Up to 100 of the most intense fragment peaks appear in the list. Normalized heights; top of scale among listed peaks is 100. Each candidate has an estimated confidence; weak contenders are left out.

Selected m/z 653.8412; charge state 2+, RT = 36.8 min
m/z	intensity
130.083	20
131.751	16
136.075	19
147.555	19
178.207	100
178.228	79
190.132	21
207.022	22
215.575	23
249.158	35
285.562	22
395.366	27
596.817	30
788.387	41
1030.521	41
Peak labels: 788.39 [y7], 1030.52 [y8], 249.16 [a2], 136.08 [immonium Y]
Peptide candidates:
1. LYK(+114.04)DNQGNLK (0.60)

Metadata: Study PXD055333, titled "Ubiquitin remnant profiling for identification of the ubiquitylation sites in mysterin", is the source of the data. Species of origin: Homo sapiens. Conditions of this sample: strain: HEK293T; material: cells; genotype: mysterin RZ finger mutant (H4509A) overexpression; extract: K-ε-GG ubiquitin remnant peptide enrichment. Enzyme used for proteolysis: trypsin. Instrument: Orbitrap Fusion Lumos, HCD.